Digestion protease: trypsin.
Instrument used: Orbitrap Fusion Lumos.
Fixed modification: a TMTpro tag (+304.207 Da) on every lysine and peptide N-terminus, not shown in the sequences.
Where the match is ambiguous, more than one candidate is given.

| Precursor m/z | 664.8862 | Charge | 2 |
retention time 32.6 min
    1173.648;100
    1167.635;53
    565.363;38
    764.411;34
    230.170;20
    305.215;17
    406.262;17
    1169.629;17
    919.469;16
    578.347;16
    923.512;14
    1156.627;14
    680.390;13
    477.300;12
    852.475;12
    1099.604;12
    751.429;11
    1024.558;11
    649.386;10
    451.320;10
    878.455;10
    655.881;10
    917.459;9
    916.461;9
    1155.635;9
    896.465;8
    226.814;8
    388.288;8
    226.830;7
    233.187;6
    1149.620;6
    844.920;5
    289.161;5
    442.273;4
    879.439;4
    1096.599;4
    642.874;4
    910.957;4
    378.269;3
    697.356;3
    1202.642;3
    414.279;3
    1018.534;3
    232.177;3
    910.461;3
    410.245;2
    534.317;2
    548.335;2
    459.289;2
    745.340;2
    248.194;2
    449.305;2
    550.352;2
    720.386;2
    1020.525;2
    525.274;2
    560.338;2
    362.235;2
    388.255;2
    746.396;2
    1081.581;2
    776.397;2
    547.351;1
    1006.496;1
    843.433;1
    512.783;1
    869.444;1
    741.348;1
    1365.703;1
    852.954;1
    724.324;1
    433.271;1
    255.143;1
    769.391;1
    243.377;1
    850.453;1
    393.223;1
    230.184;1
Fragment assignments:
451.32: y1
565.36: y2
680.39: y3
751.43: y4
852.48: y5
923.51: y6
406.26: b1
477.30: b2
578.35: b3
649.39: b4
764.41: b5
878.46: b6
547.35: y2-H2O
548.34: y2-NH3
459.29: b2-H2O
560.34: b3-H2O
746.40: b5-H2O
378.27: a1
449.31: a2
550.35: a3
655.88: prec-H2O++
305.22: cleaved tag
Assignment: TATADNK (prob. 99%)
PTMs: only the fixed ones
Chemical formula: C44[13C]14H99N11[15N]4O19
Precursor error: -1.1 ppm
Measured neutral mass: 1327.758 Da